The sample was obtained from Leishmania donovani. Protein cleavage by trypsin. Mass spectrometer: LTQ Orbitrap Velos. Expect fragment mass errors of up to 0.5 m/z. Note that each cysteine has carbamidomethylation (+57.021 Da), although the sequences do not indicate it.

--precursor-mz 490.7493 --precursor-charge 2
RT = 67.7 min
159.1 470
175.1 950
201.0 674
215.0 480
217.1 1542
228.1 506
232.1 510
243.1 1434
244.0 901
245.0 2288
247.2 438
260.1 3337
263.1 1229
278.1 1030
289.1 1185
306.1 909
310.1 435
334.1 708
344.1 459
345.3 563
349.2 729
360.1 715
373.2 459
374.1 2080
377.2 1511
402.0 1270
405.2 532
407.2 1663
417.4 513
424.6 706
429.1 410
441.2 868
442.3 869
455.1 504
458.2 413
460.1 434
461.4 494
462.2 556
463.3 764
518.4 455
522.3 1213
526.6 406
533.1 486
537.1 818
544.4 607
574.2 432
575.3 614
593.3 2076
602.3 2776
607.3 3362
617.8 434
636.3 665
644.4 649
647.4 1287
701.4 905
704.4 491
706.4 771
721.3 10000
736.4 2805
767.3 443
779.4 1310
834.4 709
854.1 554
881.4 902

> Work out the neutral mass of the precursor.
Using (m/z − 1.00728) × 2, the mass is 979.484 Da.

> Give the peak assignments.
721.3 y6, 260.1 b2, 593.3 y5, 407.2 y3, 243.1 y2-NH3 or b2-NH3, 522.3 y4, 881.4 y7, 442.3 b4-NH3, 441.2 b4-H2O or y7++, 360.1 a3, 834.4 b7, 575.3 y5-H2O, 232.1 a2, 574.2 b5

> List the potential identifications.
- VCQADFIK, probability 99%

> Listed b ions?
b2, b5 and b7.

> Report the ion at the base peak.
The annotation at m/z 721.3 is y6, which stands for the last 6 residues (QADFIK), charge 1+.

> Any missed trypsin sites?
No, none.

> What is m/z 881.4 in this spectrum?
m/z 881.4 is identified as y7, representing the last 7 residues (CQADFIK), charge 1+.